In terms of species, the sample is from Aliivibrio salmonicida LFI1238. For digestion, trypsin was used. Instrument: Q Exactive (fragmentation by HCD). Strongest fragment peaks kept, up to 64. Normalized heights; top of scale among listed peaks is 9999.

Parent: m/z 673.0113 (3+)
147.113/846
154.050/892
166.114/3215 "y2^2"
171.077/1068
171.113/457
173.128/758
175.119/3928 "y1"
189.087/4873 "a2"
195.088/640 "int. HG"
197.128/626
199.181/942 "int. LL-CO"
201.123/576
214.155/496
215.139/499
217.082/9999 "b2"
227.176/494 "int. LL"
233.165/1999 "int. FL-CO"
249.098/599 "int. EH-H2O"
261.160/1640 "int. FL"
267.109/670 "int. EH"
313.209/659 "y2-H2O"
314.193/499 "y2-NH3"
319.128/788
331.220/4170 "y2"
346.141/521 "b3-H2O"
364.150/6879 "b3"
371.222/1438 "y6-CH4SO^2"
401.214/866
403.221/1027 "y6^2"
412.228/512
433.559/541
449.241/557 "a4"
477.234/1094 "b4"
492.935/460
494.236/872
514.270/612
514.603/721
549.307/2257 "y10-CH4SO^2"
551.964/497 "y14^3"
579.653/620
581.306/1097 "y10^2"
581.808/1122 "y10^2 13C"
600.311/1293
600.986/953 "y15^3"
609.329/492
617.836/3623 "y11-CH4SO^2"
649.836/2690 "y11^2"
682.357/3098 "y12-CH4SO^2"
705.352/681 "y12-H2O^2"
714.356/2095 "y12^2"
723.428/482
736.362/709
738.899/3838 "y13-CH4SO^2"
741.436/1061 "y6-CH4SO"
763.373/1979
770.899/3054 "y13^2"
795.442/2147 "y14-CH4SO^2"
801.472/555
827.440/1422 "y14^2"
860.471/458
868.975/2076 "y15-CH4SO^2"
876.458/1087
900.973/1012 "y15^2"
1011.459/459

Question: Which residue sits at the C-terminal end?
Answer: Arginine (R).

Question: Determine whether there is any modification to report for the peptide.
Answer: Yes, record oxidation on M12.

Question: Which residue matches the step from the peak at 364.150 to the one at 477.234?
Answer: Between the peaks lies a gap of 113.084, matching leucine or isoleucine (L/I), for which the residue mass is 113.084.

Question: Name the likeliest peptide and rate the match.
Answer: SEFLLEHGAIDM[+15.9949]IVDRR [secure]